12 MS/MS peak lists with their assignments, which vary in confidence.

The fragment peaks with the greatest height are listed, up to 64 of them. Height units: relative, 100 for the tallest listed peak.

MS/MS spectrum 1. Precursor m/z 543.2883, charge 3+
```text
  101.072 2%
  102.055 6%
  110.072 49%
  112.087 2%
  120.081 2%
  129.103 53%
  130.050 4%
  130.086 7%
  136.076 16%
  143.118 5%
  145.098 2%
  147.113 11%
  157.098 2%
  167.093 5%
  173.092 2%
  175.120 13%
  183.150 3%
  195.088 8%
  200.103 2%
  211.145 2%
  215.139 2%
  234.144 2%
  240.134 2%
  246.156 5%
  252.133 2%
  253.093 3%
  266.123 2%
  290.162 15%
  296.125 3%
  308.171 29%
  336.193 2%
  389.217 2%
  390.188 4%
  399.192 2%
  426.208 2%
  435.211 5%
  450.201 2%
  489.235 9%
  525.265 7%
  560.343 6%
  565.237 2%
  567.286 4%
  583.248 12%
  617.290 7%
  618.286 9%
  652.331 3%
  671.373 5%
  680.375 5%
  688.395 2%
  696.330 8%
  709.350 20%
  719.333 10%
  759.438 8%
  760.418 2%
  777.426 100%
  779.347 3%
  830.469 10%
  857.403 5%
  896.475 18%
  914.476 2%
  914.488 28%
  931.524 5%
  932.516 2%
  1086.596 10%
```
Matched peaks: 147.113 is y1 +K, 560.343 is y5, 688.395 is y6 +Q, 759.438 is y7 +A, 830.469 is y8 +A, 931.524 is y9 +T, 195.088 is b2 +GH, 266.123 is b3 +A, 583.248 is b6 +STE, 696.330 is b7 +L, 399.192 is b8^2 +T, 129.103 is y1-H2O, 130.086 is y1-NH3, 671.373 is y6-NH3, 336.193 is y6-NH3^2, 914.488 is y9-NH3, 565.237 is b6-H2O, 390.188 is b8-H2O^2, 618.286 is b13-H2O^2, 167.093 is a2, 101.072 is imm. Q, 102.055 is imm. E, 110.072 is imm. H
Top candidate: GHASTELTAAQGEVKK as its M+1 isotope 0.99

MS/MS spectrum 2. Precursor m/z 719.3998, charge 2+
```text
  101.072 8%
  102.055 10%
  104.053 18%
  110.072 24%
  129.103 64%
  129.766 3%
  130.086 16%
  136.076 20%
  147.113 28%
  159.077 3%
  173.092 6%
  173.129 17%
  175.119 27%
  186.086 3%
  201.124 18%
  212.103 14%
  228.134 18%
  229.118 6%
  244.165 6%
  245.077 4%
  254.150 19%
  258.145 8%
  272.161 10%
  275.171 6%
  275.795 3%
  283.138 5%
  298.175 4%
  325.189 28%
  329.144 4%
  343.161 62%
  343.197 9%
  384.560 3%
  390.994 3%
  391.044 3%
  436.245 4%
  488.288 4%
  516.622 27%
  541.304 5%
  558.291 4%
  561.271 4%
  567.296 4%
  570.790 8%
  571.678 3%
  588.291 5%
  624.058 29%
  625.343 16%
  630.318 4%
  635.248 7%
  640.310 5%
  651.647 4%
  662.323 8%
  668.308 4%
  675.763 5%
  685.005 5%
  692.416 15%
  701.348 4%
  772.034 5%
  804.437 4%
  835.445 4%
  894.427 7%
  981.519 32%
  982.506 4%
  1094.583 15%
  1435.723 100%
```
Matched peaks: 147.113 is y1 +K, 275.171 is y2 +Q, 488.288 is y4 +NV, 625.343 is y5 +H, 981.519 is y8 +EQV, 1094.583 is y9 +I, 272.161 is b3 +LGT, 343.197 is b4 +A, 129.103 is y1-H2O, 130.086 is y1-NH3, 258.145 is y2-NH3, 835.445 is y7-NH3, 254.150 is b3-H2O, 325.189 is b4-H2O, 244.165 is a3, 101.072 is imm. Q, 102.055 is imm. E, 110.072 is imm. H
Top candidate: LGTAIEQVHNVQK as its M+1 isotope 0.99

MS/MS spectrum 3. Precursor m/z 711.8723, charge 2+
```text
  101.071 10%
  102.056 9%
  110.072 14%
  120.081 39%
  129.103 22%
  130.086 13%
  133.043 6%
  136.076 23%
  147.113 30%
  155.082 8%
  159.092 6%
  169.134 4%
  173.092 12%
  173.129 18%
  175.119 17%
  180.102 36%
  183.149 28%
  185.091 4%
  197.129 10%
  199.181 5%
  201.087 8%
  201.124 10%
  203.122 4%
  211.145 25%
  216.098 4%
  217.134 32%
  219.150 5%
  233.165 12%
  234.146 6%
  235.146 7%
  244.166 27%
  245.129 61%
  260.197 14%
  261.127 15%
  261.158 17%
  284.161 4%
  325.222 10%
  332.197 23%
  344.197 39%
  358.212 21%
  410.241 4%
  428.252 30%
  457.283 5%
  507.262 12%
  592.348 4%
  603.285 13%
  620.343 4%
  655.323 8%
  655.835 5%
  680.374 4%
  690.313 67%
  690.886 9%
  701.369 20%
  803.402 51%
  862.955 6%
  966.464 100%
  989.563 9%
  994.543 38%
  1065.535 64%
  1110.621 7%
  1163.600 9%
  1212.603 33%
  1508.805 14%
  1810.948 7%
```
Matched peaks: 175.119 is y1 +R, 603.285 is y6, 690.313 is y7 +S, 803.402 is y8 +I, 966.464 is y9 +Y, 1065.535 is y10 +V, 1212.603 is y11 +F, 211.145 is b2 +IP, 358.212 is b3 +F, 457.283 is b4 +V, 620.343 is b5 +Y, 183.149 is a2, 592.348 is a5, 173.129 is IS-CO internal, 201.124 is IS internal, 217.134 is PF-CO internal, 245.129 is PF internal, 344.197 is PFV internal, 507.262 is PFVY internal, 120.081 is imm. F, 136.076 is imm. Y
Top candidate: IPFVYISANS(fo)GAR 0.80; else another sequence or form 0.20

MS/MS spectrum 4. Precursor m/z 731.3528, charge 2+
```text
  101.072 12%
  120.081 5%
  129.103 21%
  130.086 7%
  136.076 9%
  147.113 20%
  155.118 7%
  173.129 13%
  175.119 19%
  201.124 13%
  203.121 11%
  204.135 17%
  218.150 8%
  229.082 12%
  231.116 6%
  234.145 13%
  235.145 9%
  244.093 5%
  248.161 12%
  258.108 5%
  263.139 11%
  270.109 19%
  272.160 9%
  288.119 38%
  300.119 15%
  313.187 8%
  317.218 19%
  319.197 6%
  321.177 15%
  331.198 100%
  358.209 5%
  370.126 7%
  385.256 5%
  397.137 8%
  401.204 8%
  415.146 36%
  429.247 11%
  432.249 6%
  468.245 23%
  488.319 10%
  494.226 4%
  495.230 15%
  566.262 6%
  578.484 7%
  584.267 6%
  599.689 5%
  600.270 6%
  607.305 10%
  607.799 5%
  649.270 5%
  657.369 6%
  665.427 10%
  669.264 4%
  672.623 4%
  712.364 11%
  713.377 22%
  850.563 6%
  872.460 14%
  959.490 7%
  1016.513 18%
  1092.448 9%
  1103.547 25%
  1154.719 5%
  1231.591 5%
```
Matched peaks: 175.119 is y1 +R, 385.256 is y3 +PL, 657.369 is y7, 872.460 is y10 +GGT, 959.490 is y11 +S, 1016.513 is y12 +G, 1103.547 is y13 +S, 231.116 is b2 +VM, 607.305 is y14-H2O^2, 607.799 is y14-NH3^2, 203.121 is a2, 101.072 is imm. Q
Top candidate: VMQSGSGGTGGASPLR 0.90

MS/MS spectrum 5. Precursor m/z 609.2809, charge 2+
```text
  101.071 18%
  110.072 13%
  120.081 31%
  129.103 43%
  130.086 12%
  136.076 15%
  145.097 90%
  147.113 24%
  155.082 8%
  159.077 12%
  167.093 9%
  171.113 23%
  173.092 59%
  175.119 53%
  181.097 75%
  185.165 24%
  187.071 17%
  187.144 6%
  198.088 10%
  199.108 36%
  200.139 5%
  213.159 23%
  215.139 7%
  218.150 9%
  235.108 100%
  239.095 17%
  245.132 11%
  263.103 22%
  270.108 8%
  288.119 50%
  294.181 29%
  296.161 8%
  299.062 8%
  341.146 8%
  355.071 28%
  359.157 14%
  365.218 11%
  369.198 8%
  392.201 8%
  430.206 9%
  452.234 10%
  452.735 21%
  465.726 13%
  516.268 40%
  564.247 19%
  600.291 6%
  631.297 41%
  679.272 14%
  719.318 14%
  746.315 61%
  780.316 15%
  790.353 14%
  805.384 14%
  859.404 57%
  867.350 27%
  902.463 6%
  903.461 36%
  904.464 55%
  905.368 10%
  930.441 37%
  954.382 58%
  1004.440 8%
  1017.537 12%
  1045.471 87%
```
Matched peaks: 175.119 is y1 +R, 369.198 is y2 +H(cam), 516.268 is y3 +F, 631.297 is y4 +D, 746.315 is y5 +D, 859.404 is y6 +L, 430.206 is y6^2, 930.441 is y7 +A, 465.726 is y7^2, 1045.471 is y8 +D, 173.092 is b2 +TA, 288.119 is b3 +D, 359.157 is b4 +A, 155.082 is b2-H2O, 270.108 is b3-H2O, 341.146 is b4-H2O, 145.097 is a2, 159.077 is AD-CO internal, 187.071 is AD internal, 235.108 is DF-CO internal, 263.103 is DF internal, 110.072 is imm. H, 120.081 is imm. F
Top candidate: TADALDDFH(cam)R 0.90

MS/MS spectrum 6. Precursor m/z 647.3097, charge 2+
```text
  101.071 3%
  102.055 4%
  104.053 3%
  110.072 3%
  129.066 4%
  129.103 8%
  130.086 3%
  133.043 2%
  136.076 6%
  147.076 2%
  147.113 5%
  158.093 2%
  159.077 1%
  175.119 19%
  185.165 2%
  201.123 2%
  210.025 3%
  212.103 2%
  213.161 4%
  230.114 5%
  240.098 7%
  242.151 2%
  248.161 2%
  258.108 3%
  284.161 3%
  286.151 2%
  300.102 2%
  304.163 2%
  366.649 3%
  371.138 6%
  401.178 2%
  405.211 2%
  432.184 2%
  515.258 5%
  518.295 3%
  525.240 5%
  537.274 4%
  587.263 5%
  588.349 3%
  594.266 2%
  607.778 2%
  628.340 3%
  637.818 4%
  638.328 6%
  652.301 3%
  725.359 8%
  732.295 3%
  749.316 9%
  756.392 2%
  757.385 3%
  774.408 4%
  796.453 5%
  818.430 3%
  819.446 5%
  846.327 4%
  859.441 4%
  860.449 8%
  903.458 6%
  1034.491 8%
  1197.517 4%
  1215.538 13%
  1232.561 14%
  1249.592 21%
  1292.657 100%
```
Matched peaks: 175.119 is y1 +R, 304.163 is y2 +E, 405.211 is y3 +T, 518.295 is y4 +L, 774.408 is y6 +QQ, 903.458 is y7 +E, 1034.491 is y8 +M, 258.108 is b2 +EQ, 158.093 is y1-NH3, 286.151 is y2-H2O, 628.340 is y5-H2O, 756.392 is y6-H2O, 757.385 is y6-NH3, 240.098 is b2-H2O, 371.138 is b3-H2O, 102.055 is a1, 230.114 is a2, 101.071 is imm. Q, 104.053 is imm. M
Top candidate: EQMEQQLTER as its M+2 isotope 0.90

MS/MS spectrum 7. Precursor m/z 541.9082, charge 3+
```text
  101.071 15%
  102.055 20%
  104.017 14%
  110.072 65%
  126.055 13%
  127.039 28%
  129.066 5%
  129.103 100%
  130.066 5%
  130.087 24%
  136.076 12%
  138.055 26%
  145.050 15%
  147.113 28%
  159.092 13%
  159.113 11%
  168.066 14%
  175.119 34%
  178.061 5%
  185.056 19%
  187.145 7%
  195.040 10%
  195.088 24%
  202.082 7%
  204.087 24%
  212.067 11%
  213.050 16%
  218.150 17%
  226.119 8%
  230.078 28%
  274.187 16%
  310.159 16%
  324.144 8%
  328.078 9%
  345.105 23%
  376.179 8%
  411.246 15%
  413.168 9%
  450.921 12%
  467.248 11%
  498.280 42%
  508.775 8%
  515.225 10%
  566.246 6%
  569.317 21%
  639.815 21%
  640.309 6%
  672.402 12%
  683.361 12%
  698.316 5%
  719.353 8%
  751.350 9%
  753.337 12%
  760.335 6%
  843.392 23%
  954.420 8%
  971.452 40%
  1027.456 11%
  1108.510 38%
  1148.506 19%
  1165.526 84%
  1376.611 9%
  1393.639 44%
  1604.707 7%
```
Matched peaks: 175.119 is y1 +R, 274.187 is y2 +V, 411.246 is y3 +H, 498.280 is y4 +S, 569.317 is y5 +A, 683.361 is y6 +N, 843.392 is y7 +C(cam), 971.452 is y8 +Q, 1108.510 is y9 +H, 1165.526 is y10 +G, 639.815 is y11^2 +L, 1393.639 is y12 +D, 230.078 is b2 +DN, 345.105 is b3 +D, 954.420 is y8-NH3, 1148.506 is y10-NH3, 1376.611 is y12-NH3, 212.067 is b2-H2O, 213.050 is b2-NH3, 328.078 is b3-NH3, 202.082 is a2, 195.088 is GH internal, 101.071 is imm. Q, 110.072 is imm. H
Top candidate: DNDLGHQC(cam)NASHVR as its M+1 isotope 0.99

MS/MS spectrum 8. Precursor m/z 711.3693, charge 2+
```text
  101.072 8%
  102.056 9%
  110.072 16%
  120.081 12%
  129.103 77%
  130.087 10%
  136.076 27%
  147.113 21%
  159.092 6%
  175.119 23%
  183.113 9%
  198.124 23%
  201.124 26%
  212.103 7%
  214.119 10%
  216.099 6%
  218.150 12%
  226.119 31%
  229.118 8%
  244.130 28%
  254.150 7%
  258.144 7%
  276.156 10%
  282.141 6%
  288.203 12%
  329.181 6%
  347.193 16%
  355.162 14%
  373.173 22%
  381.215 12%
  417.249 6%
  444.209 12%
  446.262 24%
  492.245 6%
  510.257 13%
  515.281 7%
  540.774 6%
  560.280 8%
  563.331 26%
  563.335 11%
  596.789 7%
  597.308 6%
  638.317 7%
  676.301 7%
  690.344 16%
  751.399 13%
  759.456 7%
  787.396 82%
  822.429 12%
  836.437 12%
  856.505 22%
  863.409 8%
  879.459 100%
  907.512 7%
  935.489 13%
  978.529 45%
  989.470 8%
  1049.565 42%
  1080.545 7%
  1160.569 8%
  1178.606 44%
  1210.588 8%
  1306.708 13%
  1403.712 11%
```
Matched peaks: 147.113 is y1 +K, 218.150 is y2 +A, 381.215 is y3 +Y, 510.257 is y4 +E, 638.317 is y5 +Q, 751.399 is y6 +L, 822.429 is y7 +A, 879.459 is y8 +G, 978.529 is y9 +V, 1049.565 is y10 +A, 1178.606 is y11 +E, 1306.708 is y12 +K, 244.130 is b2 +N(deam)K, 373.173 is b3 +E, 444.209 is b4 +A, 129.103 is y1-H2O, 130.087 is y1-NH3, 201.124 is y2-NH3, 492.245 is y4-H2O, 226.119 is b2-H2O, 355.162 is b3-H2O, 258.144 is KE internal, 329.181 is KEA internal, 101.072 is imm. Q, 102.056 is imm. E, 136.076 is imm. Y
Top candidate: N(deam)KEAVGALQEYAK 0.85; else another sequence or form 0.15

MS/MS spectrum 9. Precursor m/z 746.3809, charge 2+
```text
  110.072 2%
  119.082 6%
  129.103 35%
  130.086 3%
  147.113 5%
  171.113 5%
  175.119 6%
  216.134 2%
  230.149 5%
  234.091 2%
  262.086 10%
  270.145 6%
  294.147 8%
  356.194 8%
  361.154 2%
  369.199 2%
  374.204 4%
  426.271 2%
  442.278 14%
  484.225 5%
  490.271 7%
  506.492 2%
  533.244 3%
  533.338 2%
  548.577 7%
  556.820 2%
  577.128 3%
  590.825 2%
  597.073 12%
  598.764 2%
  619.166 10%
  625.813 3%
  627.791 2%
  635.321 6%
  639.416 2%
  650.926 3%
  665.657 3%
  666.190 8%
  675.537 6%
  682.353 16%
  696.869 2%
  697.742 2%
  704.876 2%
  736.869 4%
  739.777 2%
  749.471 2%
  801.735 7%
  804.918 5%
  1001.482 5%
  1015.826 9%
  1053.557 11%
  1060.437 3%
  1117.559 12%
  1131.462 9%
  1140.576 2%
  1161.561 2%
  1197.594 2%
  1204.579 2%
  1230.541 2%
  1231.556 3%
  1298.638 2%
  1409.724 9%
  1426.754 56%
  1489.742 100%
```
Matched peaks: 147.113 is y1 +K, 294.147 is y2 +M(ox), 490.271 is y4 +PV, 1117.559 is y10, 1204.579 is y11 +S, 216.134 is b2 +KS, 374.204 is b4 +AS, 1001.482 is b10, 1197.594 is b12 +PV, 129.103 is y1-H2O, 130.086 is y1-NH3, 230.149 is y2-CH4SO, 426.271 is y4-CH4SO, 1053.557 is y10-CH4SO, 270.145 is b3-NH3, 356.194 is b4-H2O, 736.869 is parent-H2O^2
Top candidate: KSASPSELNSPVM(ox)K as its M+1 isotope 0.80; else another sequence or form 0.20

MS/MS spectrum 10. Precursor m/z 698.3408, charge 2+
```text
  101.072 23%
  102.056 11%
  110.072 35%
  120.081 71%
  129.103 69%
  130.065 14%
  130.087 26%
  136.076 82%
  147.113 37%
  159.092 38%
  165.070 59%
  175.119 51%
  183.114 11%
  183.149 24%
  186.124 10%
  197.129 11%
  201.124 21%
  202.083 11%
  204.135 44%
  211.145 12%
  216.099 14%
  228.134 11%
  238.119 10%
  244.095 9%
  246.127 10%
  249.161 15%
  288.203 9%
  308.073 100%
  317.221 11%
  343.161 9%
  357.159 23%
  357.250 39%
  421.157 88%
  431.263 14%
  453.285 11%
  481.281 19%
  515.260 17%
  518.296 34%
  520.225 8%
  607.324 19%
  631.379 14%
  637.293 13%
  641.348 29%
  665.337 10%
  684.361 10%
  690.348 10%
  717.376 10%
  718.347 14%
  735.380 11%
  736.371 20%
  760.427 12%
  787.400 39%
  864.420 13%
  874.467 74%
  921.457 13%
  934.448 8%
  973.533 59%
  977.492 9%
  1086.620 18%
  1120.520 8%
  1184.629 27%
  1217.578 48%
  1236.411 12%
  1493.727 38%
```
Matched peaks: 147.113 is y1 +K, 204.135 is y2 +G, 317.221 is y3 +I, 431.263 is y4 +N, 518.296 is y5 +S, 631.379 is y6 +L, 760.427 is y7 +E, 874.467 is y8 +N, 973.533 is y9 +V, 1086.620 is y10 +L, 308.073 is b2 +M(ox)C(cam), 421.157 is b3 +L, 520.225 is b4 +V, 129.103 is y1-H2O, 130.087 is y1-NH3, 186.124 is y2-H2O, 357.159 is b3-CH4SO, 343.161 is VNE internal, 102.056 is imm. E
Top candidate: M(ox)C(cam)LVNELSNIGK as its M+2 isotope 0.90

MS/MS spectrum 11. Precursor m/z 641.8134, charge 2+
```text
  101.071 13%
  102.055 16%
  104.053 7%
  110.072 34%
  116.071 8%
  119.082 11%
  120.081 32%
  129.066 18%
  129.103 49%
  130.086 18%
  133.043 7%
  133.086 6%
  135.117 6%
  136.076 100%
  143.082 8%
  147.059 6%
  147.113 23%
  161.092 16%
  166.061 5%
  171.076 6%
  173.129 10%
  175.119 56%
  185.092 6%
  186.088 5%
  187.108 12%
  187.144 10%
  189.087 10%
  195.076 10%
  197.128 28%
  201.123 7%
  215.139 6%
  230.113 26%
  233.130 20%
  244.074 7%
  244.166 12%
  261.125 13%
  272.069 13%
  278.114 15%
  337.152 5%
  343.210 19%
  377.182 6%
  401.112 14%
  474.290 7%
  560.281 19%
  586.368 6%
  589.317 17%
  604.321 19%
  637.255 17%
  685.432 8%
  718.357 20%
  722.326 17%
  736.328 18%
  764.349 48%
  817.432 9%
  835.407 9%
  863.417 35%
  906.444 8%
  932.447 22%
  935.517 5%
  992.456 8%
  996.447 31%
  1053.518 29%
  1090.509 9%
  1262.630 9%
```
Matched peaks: 175.119 is y1 +R, 637.255 is y5, 736.328 is y6 +V, 996.447 is y8 +PY, 215.139 is b2 +LT, 863.417 is b8, 992.456 is b9 +E, 932.447 is y8-CH4SO, 197.128 is b2-H2O, 187.144 is a2, 102.055 is imm. E, 104.053 is imm. M, 136.076 is imm. Y
Top candidate: LTAPYVAM(ox)EDR as its M+1 isotope 0.99

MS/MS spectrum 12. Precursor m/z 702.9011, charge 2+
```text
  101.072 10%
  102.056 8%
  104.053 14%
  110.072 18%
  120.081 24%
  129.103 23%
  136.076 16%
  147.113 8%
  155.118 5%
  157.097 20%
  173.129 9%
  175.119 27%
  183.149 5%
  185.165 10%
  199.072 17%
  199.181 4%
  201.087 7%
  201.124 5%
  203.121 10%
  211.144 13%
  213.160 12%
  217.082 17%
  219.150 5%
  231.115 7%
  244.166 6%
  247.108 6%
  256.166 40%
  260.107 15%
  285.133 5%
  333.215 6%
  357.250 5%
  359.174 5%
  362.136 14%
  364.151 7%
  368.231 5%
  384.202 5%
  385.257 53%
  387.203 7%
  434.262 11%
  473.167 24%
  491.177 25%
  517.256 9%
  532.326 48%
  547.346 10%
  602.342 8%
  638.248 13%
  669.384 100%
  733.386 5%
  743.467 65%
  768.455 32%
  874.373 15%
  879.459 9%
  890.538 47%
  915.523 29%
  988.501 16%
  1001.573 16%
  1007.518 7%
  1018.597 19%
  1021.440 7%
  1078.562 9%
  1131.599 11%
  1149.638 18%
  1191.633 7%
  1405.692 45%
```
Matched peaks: 175.119 is y1 +R, 879.459 is y7, 1007.518 is y8 +Q, 1078.562 is y9 +A, 1191.633 is y10 +L, 213.160 is b2 +LV, 185.165 is a2, 101.072 is imm. Q, 102.056 is imm. E, 120.081 is imm. F
Top candidate: LVLAQFEDTLVR as its M+1 isotope 0.65; else another sequence or form 0.35

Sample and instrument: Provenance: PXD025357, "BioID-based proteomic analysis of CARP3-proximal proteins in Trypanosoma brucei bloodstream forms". Organism: Trypanosoma brucei. The sample was digested using trypsin. Run on Q Exactive. Charge deconvolution was applied to those fragments whose charge was readable.